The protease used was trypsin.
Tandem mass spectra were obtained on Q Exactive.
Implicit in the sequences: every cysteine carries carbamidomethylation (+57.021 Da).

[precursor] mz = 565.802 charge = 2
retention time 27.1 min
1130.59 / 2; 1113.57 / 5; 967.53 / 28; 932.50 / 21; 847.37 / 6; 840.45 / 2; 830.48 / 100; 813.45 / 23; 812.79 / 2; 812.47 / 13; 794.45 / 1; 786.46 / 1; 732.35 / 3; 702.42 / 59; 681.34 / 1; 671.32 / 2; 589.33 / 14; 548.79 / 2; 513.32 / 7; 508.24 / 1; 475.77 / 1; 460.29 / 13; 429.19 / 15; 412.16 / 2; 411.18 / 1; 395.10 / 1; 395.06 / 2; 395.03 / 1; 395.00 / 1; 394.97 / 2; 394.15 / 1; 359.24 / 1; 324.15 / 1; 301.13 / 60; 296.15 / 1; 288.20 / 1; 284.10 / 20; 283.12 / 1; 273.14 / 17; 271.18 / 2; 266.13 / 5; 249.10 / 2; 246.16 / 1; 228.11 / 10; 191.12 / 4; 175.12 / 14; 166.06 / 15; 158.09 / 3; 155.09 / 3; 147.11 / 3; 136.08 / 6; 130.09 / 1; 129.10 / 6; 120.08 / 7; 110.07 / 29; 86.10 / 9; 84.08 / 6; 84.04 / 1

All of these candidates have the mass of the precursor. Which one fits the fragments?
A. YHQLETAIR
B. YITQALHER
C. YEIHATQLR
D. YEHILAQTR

A
Match counts for b and y ions: 11 for A, 2 for B, 3 for C and 2 for D.

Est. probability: 99%
Peak annotations: imm E-H2O at 84.04, imm L/I at 86.10, imm H at 110.07, imm Y at 136.08, y1-NH3 at 158.09, y1 at 175.12, int(HQ) at 266.13, y2-NH3 at 271.18, a2 at 273.14, b2-H2O at 283.12, y2 at 288.20, b2 at 301.13, y3 at 359.24, b3-H2O at 411.18, b3-NH3 at 412.16, b3 at 429.19, y4 at 460.29, y5 at 589.33, b5 at 671.32, y6 at 702.42, y7-H2O at 812.47, y7-NH3 at 813.45, y7 at 830.48, y8 at 967.53, p at 1130.59